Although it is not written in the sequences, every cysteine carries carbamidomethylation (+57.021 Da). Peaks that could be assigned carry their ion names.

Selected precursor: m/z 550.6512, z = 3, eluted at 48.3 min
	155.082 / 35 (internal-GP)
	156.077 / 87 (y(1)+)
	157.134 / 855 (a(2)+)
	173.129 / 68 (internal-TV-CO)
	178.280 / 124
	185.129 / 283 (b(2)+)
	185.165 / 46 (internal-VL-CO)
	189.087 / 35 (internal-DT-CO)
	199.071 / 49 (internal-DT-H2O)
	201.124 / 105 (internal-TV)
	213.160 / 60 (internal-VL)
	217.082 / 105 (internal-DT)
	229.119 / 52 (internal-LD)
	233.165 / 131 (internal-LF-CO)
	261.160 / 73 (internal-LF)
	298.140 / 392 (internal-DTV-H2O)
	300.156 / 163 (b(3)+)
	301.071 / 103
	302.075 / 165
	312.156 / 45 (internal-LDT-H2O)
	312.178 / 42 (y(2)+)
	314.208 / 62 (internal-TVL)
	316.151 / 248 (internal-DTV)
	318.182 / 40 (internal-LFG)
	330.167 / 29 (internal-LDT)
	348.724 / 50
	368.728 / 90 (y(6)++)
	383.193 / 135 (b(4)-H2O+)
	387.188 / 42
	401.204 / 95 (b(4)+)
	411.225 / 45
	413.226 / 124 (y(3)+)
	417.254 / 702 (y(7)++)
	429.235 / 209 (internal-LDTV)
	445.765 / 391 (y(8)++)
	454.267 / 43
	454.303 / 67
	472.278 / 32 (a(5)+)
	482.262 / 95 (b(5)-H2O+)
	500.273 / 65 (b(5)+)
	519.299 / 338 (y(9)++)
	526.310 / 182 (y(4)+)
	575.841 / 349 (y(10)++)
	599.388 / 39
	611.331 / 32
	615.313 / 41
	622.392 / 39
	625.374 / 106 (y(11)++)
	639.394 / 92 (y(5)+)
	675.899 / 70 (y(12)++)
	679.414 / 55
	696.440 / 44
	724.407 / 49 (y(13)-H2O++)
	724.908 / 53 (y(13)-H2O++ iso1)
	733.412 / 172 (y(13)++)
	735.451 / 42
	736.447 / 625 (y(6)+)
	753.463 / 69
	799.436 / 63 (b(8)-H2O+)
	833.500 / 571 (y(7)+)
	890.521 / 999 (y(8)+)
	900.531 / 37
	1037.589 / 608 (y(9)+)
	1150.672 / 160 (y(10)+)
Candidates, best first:
* ALDTVLFGPPLLTRH (secure)
Modifications: none; Elemental formula: C77H124N20O20; Theoretical neutral mass: 1648.9301 Da; Error: +1.0 ppm; Share of listed intensity explained: 90%; Cleavages seen: 13 of 14; Measured neutral mass: 1648.932 Da; Peptide ends: one end was not made by the enzyme; Stretches of unproven order: A1-L2

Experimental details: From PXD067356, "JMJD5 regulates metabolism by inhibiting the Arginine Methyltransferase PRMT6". The study's record names Homo sapiens and Mus musculus. Protein digestion was performed with trypsin. Recorded with HCD fragmentation (instrument: Orbitrap Fusion Lumos).